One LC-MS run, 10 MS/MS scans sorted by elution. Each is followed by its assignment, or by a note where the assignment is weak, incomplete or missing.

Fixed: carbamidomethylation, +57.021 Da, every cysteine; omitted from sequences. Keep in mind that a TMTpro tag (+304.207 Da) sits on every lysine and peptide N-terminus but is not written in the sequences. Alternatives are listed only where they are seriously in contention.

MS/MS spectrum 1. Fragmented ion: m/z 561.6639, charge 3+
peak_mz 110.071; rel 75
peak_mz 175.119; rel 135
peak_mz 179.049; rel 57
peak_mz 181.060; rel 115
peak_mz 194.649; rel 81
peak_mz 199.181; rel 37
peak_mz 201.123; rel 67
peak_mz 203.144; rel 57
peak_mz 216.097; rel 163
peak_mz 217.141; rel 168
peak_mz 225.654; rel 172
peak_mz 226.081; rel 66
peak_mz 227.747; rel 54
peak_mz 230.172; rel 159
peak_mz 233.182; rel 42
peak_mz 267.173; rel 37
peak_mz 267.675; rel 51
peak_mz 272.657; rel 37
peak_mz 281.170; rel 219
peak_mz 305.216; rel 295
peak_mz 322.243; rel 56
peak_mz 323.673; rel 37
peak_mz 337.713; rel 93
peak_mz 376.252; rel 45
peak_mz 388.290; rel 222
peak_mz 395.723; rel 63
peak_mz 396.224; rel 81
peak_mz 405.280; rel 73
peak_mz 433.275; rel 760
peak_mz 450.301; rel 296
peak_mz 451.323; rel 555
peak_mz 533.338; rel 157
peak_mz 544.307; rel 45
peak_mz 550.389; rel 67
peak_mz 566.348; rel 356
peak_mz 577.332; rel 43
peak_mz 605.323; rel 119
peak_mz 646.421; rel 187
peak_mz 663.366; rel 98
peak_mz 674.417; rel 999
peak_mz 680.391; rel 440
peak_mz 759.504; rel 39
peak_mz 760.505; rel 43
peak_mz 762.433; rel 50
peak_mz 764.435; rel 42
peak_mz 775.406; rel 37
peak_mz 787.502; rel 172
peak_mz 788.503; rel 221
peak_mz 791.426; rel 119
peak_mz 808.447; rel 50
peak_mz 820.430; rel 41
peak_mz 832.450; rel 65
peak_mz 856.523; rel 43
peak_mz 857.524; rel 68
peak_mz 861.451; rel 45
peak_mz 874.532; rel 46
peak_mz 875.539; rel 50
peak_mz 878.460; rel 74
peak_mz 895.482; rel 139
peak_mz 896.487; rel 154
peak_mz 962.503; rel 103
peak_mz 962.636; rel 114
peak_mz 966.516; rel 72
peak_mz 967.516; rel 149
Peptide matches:
- QQLLSQNDK with an M+1 precursor, almost certain
Molecular formula: C60[13C]14H126N16[15N]4O23
Order not fixed by the main ion series: Q2-L3
Fragment annotation:
  201.123 internal LS
  216.097 internal SQ
  305.216 cleaved tag
  395.723 y4-H2O^2+
  396.224 y4-H2O^2+ 13C
  405.280 a1
  433.275 b1
  451.323 y1
  533.338 a2
  544.307 b2-NH3
  566.348 y2
  646.421 a3
  663.366 y3-NH3
  674.417 b3
  680.391 y3
  759.504 a4
  760.505 a4 13C
  787.502 b4
  788.503 b4 13C
  791.426 y4-NH3
  808.447 y4
  856.523 b5-H2O
  857.524 b5-H2O 13C
  874.532 b5
  875.539 b5 13C
  878.460 y5-NH3
  895.482 y5
  896.487 y5 13C

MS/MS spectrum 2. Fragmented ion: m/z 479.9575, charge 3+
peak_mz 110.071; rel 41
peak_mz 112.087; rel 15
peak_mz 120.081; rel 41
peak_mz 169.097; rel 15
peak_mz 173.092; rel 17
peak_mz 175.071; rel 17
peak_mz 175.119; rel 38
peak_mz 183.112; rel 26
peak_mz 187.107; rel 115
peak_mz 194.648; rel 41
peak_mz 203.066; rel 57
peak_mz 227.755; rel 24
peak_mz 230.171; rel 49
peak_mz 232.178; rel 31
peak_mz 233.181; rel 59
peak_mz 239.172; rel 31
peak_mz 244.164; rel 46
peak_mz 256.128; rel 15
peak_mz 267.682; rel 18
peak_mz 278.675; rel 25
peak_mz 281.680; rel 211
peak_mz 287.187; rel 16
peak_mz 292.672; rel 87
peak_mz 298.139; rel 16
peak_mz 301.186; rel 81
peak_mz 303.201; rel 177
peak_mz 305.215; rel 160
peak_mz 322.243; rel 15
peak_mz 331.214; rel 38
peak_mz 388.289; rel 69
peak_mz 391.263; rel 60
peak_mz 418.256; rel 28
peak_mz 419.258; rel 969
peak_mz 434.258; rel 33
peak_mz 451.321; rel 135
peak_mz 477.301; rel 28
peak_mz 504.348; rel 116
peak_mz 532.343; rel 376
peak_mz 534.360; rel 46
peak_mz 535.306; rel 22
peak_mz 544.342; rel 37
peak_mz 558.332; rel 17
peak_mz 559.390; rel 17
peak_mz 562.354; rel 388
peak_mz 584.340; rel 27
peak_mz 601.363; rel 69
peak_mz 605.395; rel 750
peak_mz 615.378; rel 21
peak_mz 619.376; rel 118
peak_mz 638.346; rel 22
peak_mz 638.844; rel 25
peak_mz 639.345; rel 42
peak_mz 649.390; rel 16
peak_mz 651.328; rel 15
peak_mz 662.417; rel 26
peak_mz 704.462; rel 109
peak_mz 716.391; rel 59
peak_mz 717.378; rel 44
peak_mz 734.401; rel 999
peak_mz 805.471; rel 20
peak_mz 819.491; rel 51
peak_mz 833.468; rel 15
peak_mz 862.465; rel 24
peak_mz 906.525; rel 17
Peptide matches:
- NLSDVAT(-h2o)K, highly likely
Molecular formula: C51[13C]14H110N12[15N]4O19
Order not fixed by the main ion series: none
Fragment annotation:
  175.071 internal SD-CO
  203.066 internal SD
  267.682 y2^2+
  303.201 y3^2+
  305.215 cleaved tag
  391.263 a1
  419.258 b1
  451.321 y1
  504.348 a2
  532.343 b2
  534.360 y2
  601.363 b3-H2O
  605.395 y3
  619.376 b3
  704.462 y4
  716.391 b4-H2O
  717.378 b4-NH3
  734.401 b4
  805.471 a5
  819.491 y5
  833.468 b5
  906.525 y6

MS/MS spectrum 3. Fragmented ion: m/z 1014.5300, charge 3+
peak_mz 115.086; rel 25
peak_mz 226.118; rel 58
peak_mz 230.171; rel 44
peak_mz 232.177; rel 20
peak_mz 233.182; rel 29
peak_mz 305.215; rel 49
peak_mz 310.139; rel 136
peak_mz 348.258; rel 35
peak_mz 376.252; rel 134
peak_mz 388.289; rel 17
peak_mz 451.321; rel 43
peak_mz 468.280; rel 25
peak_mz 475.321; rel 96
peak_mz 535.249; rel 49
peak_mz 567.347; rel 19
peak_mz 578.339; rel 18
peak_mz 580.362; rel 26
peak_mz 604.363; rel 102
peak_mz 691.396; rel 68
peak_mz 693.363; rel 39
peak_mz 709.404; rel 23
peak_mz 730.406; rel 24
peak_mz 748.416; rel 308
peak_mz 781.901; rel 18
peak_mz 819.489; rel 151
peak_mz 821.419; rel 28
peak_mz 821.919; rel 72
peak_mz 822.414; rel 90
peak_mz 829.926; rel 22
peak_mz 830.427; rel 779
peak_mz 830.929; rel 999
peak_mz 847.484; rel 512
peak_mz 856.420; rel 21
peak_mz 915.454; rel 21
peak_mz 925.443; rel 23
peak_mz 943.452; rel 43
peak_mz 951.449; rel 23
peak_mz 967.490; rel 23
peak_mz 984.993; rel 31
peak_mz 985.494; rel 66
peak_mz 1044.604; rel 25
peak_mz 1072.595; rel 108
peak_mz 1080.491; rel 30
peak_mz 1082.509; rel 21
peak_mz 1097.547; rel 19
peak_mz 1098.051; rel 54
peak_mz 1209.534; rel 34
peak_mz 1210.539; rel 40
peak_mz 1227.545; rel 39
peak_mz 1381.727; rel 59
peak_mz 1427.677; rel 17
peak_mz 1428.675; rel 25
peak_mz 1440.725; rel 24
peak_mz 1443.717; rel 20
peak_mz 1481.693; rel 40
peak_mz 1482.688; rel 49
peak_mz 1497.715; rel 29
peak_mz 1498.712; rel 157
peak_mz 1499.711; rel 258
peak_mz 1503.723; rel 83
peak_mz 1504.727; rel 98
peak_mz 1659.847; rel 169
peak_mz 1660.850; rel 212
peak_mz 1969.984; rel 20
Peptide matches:
- AVESGVPQPPDPPVQRDEEEEK with an M+1 precursor, highly likely
Molecular formula: C119[13C]14H212N30[15N]4O46
Order not fixed by the main ion series: P7-Q8, P9-D11, P13-R16
Fragment annotation:
  226.118 internal PQ
  305.215 cleaved tag
  310.139 internal PPD
  348.258 a1
  376.252 b1
  451.321 y1
  475.321 b2
  535.249 internal PQPPD
  578.339 internal PPVQR
  580.362 y2
  604.363 b3
  691.396 b4
  693.363 internal PPVQRD
  709.404 y3
  730.406 b5-H2O
  748.416 b5
  781.901 y10^2+
  819.489 a6
  821.419 y4-NH3
  821.919 y11-NH3^2+
  822.414 y11-NH3^2+ 13C
  830.427 y11^2+
  830.929 y11^2+ 13C
  847.484 b6
  967.490 y5
  984.993 y14^2+
  985.494 y14^2+ 13C
  1044.604 a8
  1072.595 b8
  1082.509 y6
  1097.547 y16^2+
  1098.051 y16^2+ 13C
  1381.727 b11
  1659.847 y11
  1660.850 y11 13C

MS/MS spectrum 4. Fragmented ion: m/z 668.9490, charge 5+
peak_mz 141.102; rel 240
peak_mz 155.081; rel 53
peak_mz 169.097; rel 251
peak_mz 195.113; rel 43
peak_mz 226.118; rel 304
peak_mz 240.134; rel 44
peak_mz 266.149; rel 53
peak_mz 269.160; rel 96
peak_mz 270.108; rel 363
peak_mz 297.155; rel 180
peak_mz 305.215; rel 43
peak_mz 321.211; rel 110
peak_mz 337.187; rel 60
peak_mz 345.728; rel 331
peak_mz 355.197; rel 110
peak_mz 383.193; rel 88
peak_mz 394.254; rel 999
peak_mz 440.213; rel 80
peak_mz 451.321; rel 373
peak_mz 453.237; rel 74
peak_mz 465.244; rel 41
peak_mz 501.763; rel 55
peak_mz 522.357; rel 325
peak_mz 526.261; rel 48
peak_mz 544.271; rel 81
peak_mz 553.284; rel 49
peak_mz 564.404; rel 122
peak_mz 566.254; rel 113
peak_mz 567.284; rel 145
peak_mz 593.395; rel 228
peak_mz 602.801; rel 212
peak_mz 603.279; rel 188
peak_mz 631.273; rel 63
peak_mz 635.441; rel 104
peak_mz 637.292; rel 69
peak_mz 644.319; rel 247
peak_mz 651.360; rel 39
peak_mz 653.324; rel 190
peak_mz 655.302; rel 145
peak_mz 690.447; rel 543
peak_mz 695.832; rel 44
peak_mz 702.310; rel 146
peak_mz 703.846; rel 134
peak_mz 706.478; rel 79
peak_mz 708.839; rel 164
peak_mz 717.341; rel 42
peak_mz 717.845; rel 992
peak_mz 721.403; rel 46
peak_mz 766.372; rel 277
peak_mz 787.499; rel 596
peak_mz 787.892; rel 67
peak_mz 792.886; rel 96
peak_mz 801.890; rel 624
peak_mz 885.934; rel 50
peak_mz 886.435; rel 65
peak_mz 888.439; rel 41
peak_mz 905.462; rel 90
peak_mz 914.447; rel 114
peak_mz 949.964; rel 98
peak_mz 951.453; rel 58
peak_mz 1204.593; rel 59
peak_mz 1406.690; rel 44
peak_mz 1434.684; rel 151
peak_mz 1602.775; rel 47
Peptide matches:
- DRAEEPMATEPAPAGAPGDLGSQPPAAK with an M+1 precursor, almost certain
Molecular formula: C131[13C]14H233N35[15N]4O48S
Order not fixed by the main ion series: D1-E5, P13-A14, P17-Q23
Fragment annotation:
  141.102 internal PA-CO
  155.081 internal PG
  169.097 internal PA
  195.113 internal PP
  226.118 internal QP
  240.134 internal APA
  266.149 internal PAP
  270.108 internal PGD
  297.155 internal APAG
  305.215 cleaved tag
  337.187 internal PAPA
  345.728 y4^2+
  383.193 internal PGDL
  394.254 y5^2+
  440.213 internal PGDLG
  451.321 y1
  453.237 b5^2+
  465.244 internal PAPAGA
  501.763 b6^2+
  522.357 y2
  567.284 b7^2+
  593.395 y3
  602.801 b8^2+
  644.319 b9-H2O^2+
  653.324 b9^2+
  690.447 y4
  708.839 b10-H2O^2+
  717.845 b10^2+
  721.403 y12^2+
  766.372 b11^2+
  787.499 y5
  792.886 b12-H2O^2+
  801.890 b12^2+
  885.934 b14^2+
  886.435 b14^2+ 13C
  888.439 b5-NH3
  905.462 b5
  914.447 b15^2+
  949.964 b16^2+
  1204.593 b8
  1406.690 a10
  1434.684 b10
  1602.775 b12

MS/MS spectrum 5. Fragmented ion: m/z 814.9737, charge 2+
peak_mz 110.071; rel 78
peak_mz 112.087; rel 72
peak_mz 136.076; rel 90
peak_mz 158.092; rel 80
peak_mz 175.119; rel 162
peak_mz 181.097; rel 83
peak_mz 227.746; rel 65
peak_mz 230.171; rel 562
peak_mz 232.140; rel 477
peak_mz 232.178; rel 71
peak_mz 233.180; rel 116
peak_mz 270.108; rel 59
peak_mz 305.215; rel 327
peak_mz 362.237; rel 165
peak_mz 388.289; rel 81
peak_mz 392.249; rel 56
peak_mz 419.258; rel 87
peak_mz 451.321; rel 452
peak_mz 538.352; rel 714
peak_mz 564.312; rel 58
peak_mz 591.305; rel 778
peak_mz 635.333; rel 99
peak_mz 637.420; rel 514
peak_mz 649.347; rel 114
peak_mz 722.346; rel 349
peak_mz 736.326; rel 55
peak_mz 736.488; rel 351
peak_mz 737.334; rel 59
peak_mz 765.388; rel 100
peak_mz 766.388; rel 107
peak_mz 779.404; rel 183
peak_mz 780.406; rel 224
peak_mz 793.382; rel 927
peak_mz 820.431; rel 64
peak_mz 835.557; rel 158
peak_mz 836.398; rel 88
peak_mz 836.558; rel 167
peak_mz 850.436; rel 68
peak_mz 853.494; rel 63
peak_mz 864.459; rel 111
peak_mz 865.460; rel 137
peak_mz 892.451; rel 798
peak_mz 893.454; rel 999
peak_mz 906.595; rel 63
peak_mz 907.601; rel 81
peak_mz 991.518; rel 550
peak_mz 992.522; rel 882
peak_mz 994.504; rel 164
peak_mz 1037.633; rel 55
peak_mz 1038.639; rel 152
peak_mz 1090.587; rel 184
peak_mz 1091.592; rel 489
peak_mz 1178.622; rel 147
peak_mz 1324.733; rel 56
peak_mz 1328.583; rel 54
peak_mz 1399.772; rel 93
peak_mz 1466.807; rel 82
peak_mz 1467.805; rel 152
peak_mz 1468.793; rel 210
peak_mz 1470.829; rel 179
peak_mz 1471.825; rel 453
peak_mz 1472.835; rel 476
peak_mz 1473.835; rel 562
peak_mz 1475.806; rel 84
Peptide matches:
- GGGDMAVVVSK with an M+1 precursor, almost certain
Molecular formula: C58[13C]14H124N14[15N]4O21S
Order not fixed by the main ion series: G3-D4
Fragment annotation:
  305.215 cleaved tag
  362.237 b1
  419.258 b2
  451.321 y1
  538.352 y2
  591.305 b4
  637.420 y3
  722.346 b5
  736.488 y4
  765.388 a6
  766.388 a6 13C
  793.382 b6
  835.557 y5
  836.558 y5 13C
  864.459 a7
  865.460 a7 13C
  892.451 b7
  893.454 b7 13C
  906.595 y6
  907.601 y6 13C
  991.518 b8
  992.522 b8 13C
  1037.633 y7
  1038.639 y7 13C
  1090.587 b9
  1091.592 b9 13C

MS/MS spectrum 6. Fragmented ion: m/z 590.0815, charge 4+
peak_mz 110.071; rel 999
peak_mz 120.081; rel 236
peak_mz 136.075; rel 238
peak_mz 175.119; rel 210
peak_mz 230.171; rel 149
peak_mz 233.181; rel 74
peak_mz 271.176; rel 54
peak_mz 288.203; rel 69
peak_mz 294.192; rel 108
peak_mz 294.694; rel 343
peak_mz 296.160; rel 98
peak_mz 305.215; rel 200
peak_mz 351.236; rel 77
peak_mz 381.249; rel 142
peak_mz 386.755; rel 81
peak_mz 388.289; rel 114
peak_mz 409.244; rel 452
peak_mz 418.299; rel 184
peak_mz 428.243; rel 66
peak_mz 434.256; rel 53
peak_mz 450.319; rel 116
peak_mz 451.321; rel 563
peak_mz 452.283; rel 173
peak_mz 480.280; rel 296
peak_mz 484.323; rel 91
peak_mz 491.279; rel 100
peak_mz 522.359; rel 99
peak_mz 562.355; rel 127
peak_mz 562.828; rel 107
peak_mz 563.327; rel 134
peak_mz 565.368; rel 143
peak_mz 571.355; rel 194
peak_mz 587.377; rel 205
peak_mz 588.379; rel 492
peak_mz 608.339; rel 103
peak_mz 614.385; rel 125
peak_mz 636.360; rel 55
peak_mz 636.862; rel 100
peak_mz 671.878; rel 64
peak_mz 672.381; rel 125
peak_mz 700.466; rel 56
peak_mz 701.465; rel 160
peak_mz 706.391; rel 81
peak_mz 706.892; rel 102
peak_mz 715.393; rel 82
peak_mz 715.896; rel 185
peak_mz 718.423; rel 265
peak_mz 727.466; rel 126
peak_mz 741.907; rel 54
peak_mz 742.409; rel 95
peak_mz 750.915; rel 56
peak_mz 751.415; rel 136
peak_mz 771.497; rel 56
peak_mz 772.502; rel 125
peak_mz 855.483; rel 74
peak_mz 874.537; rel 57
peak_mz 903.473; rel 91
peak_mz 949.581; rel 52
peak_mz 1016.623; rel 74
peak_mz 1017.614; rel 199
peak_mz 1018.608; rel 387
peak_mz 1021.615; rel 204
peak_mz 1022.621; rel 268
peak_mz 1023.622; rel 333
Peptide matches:
- EKEEFASAHFSPVLR with an M+2 precursor, almost certain
Molecular formula: C95[13C]14H169N23[15N]4O30
Order not fixed by the main ion series: K2-E4, P12-V13
Fragment annotation:
  110.071 Imm-H
  120.081 Imm-F
  175.119 y1
  271.176 y2-NH3
  288.203 y2
  305.215 cleaved tag
  428.243 y7^2+
  434.256 b1
  484.323 y4
  562.828 b4^2+
  563.327 b4^2+ 13C
  571.355 y5
  636.360 b5^2+
  636.862 b5^2+ 13C
  671.878 b6^2+
  672.381 b6^2+ 13C
  706.391 b7-H2O^2+
  706.892 b7-H2O^2+ 13C
  715.393 b7^2+
  715.896 b7^2+ 13C
  718.423 y6
  741.907 b8-H2O^2+
  742.409 b8-H2O^2+ 13C
  750.915 b8^2+
  751.415 b8^2+ 13C
  855.483 y7

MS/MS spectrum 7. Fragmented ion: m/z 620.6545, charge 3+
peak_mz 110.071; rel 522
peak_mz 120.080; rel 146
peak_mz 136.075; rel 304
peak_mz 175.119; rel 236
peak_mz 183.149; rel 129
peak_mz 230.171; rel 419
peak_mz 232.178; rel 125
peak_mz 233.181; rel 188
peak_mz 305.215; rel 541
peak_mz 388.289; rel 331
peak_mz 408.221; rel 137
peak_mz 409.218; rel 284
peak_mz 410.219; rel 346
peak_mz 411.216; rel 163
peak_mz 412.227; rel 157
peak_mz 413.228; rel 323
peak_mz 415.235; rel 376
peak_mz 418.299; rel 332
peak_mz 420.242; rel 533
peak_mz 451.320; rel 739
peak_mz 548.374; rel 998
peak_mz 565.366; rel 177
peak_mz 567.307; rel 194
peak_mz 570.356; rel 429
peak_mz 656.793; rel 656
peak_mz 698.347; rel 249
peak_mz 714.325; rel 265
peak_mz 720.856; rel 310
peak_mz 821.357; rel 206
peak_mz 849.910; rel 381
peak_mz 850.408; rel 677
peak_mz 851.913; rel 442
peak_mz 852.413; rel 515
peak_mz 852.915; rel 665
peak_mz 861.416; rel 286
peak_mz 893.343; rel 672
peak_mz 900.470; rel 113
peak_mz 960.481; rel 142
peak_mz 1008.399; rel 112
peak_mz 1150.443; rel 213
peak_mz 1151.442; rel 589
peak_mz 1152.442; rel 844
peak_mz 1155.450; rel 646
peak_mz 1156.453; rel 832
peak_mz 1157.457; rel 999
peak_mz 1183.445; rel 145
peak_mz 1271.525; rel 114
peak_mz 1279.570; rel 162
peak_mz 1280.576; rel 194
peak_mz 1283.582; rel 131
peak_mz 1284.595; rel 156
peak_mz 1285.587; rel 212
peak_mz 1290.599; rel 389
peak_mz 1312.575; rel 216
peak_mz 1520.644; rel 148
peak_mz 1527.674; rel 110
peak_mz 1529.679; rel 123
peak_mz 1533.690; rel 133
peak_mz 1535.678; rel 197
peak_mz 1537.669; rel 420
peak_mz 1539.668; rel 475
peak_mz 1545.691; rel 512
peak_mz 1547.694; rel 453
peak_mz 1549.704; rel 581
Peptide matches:
- DFMYVSQDPK plus a sodium ion in place of a proton (+21.982 Da), site not determined, highly likely
Fragment annotation:
  120.080 Imm-F
  136.075 Imm-Y
  305.215 cleaved tag
  420.242 b1
  451.320 y1
  548.374 y2
  567.307 b2
  698.347 b3
  720.856 y9^2+
  861.416 b4
  900.470 y5
  960.481 b5
  1312.575 b8

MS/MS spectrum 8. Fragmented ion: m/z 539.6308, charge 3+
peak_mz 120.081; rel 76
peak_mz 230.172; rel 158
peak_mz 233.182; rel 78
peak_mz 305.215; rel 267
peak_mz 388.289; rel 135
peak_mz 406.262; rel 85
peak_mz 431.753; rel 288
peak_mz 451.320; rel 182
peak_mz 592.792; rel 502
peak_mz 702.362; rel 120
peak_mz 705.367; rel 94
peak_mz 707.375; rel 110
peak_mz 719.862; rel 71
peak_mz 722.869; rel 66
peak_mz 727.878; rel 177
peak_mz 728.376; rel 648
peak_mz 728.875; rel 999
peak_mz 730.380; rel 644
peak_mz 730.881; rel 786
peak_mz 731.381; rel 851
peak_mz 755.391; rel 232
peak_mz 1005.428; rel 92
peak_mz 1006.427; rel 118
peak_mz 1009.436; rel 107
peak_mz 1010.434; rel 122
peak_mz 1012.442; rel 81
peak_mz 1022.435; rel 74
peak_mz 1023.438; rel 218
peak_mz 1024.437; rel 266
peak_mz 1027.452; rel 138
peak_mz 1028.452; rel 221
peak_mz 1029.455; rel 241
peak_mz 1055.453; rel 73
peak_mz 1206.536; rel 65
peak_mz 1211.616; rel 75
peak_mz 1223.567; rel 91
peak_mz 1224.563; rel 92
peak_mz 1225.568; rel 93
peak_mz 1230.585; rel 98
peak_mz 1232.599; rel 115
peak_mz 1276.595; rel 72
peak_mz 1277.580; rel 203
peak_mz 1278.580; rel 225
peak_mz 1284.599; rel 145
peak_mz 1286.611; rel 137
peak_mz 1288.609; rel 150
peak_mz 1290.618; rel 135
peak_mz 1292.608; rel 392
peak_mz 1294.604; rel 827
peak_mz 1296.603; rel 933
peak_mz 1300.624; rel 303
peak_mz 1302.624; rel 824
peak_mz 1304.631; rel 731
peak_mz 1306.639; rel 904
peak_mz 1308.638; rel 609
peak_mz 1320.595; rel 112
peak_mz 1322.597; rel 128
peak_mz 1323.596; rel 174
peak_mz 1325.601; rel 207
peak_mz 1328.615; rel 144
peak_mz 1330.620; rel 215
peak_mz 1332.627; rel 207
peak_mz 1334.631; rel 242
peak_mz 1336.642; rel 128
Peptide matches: unassigned

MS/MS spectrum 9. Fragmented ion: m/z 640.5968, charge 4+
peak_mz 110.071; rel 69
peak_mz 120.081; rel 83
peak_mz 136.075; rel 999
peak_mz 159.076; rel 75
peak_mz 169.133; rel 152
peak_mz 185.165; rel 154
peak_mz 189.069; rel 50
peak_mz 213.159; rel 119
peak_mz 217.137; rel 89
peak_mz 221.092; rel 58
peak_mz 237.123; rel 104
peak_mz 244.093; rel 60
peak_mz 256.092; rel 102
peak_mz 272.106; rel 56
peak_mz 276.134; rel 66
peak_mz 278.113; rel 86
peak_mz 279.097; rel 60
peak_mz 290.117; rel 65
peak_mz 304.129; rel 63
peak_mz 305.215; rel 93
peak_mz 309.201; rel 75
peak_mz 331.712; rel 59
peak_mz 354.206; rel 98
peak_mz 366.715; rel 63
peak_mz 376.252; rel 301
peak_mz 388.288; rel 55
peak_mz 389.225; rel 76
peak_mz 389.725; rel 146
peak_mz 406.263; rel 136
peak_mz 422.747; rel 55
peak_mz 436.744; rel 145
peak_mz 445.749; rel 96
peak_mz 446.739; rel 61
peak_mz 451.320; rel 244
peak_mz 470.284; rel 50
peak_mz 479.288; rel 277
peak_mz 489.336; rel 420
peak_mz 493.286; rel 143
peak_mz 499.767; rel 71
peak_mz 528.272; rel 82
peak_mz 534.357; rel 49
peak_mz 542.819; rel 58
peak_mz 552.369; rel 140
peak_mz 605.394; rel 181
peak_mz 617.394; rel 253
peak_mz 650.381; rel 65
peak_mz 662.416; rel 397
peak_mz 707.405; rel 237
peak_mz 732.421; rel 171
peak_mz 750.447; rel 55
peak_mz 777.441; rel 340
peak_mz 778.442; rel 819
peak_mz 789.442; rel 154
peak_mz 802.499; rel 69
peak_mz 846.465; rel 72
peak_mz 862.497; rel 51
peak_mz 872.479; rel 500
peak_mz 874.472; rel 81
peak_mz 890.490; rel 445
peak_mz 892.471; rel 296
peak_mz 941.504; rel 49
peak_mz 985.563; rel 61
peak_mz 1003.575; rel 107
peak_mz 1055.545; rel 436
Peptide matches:
- AIQDGTIVLMGTYDDGAT(-h2o)K, more likely than not
Fragment annotation:
  136.075 Imm-Y
  159.076 internal GT
  185.165 internal IV-CO
  189.069 internal MG
  213.159 internal IV
  244.093 internal QD
  272.106 internal MGT-H2O
  279.097 internal YD
  290.117 internal MGT
  305.215 cleaved tag
  331.712 y4^2+
  376.252 b1
  389.225 y5^2+
  446.739 y6^2+
  451.320 y1
  489.336 b2
  528.272 y7^2+
  534.357 y2
  605.394 y3
  617.394 b3
  662.416 y4
  732.421 b4
  777.441 y5
  789.442 b5
  862.497 a6
  872.479 b6-H2O
  890.490 b6
  892.471 y6
  985.563 b7-H2O
  1003.575 b7

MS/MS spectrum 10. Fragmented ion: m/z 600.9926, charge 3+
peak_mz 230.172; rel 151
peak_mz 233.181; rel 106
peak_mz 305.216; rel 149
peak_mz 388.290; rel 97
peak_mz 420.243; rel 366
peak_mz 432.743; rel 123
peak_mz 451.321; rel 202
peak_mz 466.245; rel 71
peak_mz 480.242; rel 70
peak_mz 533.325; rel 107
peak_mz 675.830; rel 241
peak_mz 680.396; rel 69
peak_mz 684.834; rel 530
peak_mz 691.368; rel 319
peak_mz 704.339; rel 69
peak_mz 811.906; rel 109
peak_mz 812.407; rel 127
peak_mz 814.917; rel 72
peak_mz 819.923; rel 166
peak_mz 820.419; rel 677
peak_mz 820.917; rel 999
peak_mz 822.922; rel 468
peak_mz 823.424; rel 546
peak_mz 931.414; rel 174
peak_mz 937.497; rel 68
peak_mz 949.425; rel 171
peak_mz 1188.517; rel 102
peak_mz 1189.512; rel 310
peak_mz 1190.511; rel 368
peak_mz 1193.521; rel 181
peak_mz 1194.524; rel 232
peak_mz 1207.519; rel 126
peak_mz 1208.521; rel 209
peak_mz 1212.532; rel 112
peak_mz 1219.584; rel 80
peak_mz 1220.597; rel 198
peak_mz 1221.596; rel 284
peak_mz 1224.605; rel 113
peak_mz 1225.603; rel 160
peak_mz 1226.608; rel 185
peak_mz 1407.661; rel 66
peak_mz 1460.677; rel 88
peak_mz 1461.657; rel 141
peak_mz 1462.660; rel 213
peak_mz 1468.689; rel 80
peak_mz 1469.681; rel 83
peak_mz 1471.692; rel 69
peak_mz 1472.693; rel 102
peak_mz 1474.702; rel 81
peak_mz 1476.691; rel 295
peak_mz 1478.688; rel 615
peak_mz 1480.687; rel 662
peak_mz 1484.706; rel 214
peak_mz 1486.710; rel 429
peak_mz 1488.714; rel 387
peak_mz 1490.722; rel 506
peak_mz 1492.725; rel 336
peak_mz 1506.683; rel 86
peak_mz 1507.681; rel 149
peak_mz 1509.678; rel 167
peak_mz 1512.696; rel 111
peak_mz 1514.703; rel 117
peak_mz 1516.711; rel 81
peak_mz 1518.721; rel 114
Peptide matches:
- DIFQEIYDK and a sodium ion in place of a proton (+21.982 Da), position not fixed by the fragments, less likely
Fragment annotation:
  305.216 cleaved tag
  420.243 b1
  432.743 y4^2+
  451.321 y1
  533.325 b2
  680.396 b3
  691.368 y8^2+
  937.497 b5

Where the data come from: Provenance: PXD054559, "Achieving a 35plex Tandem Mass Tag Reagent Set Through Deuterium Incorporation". Sample species: Homo sapiens. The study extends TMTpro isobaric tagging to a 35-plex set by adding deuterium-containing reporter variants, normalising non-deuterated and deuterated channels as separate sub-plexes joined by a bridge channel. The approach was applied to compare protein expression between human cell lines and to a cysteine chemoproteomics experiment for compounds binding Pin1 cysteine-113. Recorded for this sample: material: cells. The digest was prepared with trypsin. Fragmentation mode: HCD.